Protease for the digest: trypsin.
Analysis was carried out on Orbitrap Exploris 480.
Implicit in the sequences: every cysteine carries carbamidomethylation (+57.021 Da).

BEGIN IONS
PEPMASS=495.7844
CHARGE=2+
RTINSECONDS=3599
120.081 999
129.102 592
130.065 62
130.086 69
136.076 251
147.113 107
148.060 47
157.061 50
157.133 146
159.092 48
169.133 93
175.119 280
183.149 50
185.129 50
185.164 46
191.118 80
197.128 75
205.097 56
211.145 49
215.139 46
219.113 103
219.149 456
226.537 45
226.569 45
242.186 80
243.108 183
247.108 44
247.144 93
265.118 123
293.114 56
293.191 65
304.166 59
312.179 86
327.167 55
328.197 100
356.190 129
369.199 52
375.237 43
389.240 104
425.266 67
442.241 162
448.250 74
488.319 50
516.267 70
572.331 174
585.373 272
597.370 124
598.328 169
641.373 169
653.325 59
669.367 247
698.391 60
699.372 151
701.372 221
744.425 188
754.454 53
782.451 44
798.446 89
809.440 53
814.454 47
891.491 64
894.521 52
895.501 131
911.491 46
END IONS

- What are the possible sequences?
  EYLPLVTR - very high, 98%

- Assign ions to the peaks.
  immonium Y	136.076
y1	175.119
a2	265.118
b2	293.114
y5(2+)	293.191
y3	375.237
y4	488.319
y5	585.373
b5-H2O	598.328
b7-H2O	798.446

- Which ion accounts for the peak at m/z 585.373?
  m/z 585.373 is y5: the last 5 residues (PLVTR), charge 1+.

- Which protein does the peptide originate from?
  RNA polymerase, sigma 28 subunit, SigD/FliA/WhiG (Ferpe_0182, H9U9Z0), residues 11 to 18.

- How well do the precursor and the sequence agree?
  Calculated m/z 495.7846 implies an error of -0.3 ppm.